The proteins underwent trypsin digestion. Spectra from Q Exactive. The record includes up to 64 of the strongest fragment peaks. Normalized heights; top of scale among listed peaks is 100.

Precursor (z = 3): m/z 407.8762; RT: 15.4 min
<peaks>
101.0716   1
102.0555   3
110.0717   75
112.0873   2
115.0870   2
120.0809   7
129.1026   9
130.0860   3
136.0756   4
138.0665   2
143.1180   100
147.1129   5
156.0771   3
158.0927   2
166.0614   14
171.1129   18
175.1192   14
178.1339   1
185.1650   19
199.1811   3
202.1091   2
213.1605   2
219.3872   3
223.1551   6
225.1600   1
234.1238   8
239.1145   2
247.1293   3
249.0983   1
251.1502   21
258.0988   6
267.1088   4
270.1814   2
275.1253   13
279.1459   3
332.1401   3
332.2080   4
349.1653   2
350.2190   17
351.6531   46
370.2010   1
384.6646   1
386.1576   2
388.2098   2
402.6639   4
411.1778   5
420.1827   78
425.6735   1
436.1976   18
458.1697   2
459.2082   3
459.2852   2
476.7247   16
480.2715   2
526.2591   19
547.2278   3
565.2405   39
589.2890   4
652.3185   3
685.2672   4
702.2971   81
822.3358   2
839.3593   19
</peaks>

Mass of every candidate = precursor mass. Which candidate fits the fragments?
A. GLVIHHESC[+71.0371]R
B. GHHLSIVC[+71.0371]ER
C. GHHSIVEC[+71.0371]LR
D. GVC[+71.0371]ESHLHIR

Option A: GLVIHHESC[+71.0371]R. Matches (b and y ions) = 12 for A, 2 for B, 2 for C and 2 for D.

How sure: near certain
Annotated peaks:
102.0555 → immonium E
110.0717 → immonium H
112.0873 → immonium R-NH3
143.1180 → a2+
158.0927 → y1-NH3+
171.1129 → b2+
175.1192 → y1+
185.1650 → internal-LV-CO
213.1605 → internal-LV
223.1551 → internal-IH-CO
239.1145 → internal-HE-CO
247.1293 → internal-HH-CO
249.0983 → internal-HE-H2O
251.1502 → internal-IH
267.1088 → internal-HE
270.1814 → b3+
275.1253 → internal-HH
332.1401 → y2-NH3+
349.1653 → y2+
350.2190 → internal-VIH
351.6531 → y5++
388.2098 → internal-IHH
411.1778 → y6-H2O++
420.1827 → y6++
436.1976 → y3+
476.7247 → y7++
526.2591 → y8++
547.2278 → y4-H2O+
565.2405 → y4+
685.2672 → y5-NH3+
702.2971 → y5+
822.3358 → y6-NH3+
839.3593 → y6+